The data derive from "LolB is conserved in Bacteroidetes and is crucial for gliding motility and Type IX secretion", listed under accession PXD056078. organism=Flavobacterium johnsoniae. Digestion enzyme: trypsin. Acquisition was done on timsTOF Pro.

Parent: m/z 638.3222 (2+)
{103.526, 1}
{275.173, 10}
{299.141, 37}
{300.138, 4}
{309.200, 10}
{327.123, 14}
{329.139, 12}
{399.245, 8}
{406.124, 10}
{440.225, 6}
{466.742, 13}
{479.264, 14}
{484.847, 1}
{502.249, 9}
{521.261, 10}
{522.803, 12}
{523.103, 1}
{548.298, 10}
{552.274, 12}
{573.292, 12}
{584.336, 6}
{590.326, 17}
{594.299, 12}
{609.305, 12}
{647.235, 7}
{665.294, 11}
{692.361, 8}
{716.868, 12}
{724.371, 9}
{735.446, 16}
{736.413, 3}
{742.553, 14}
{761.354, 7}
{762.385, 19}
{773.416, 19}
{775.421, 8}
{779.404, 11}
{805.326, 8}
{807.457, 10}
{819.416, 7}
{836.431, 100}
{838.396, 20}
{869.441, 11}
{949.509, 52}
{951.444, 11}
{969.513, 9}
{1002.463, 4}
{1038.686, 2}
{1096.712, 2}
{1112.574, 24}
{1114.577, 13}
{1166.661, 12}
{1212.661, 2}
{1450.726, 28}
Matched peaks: y4 552.274, y6 779.404, y7 836.431, y8 949.509, y9 1112.574, b3 440.225, b6 724.371, y6-NH3 762.385, y8-NH3^2 466.742, a2 299.141
Candidate: YYLGQVFTER (very high)
Modified residues: none | Theoretical neutral mass: 1274.6295 Da | Intensity explained: 40% | Bond coverage: 5 of 9 | Protein's organism: Flavobacterium johnsoniae | Residues whose order the peaks leave open: Q5-V6, F7-R10